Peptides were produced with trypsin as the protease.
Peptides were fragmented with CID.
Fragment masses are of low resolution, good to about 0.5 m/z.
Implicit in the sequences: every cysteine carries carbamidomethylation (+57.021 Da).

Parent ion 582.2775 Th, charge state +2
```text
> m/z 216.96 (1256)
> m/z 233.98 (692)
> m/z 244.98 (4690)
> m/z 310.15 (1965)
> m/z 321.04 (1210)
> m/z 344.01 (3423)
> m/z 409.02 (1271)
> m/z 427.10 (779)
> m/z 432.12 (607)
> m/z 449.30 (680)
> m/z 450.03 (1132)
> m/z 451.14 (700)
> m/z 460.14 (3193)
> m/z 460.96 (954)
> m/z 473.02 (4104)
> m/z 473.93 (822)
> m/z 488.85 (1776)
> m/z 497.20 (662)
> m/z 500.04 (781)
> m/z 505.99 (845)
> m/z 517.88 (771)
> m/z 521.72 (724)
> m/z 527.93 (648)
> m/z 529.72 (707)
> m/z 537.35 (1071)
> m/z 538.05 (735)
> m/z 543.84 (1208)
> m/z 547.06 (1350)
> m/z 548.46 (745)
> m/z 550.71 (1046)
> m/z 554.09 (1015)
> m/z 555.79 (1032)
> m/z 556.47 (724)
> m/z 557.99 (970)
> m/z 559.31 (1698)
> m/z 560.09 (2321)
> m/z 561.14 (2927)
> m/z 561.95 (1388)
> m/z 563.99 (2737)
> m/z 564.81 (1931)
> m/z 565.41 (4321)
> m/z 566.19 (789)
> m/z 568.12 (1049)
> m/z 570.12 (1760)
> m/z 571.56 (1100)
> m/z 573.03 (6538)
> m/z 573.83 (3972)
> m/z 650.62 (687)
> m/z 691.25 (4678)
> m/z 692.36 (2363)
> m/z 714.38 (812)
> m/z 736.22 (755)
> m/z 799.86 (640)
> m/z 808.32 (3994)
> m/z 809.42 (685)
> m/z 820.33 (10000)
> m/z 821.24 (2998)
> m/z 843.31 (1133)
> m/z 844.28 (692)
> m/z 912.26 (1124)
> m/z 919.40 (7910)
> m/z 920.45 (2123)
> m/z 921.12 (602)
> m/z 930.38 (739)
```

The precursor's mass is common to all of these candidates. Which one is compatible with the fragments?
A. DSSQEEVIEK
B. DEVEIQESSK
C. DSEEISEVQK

Best fit: B
Matched b and y ions per candidate: 1 for A, 13 for B and 2 for C.

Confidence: confident
What each peak is:
m/z 820.33: y7
m/z 919.40: y8
m/z 573.03: prec-H2O²⁺
m/z 244.98: b2
m/z 691.25: y6
m/z 473.02: b4
m/z 344.01: b3
m/z 460.14: y8²⁺
m/z 821.24: y7 13C
m/z 561.14: y5-NH3
m/z 692.36: y6 13C
m/z 920.45: y8 13C
m/z 561.95: y5-NH3 13C
m/z 216.96: a2
m/z 321.04: y3
m/z 843.31: b7
m/z 450.03: y4
m/z 912.26: b8-H2O
m/z 568.12: b5-H2O
m/z 473.93: b4 13C
m/z 714.38: b6
m/z 930.38: b8
m/z 844.28: b7 13C
m/z 233.98: y2
m/z 432.12: y4-H2O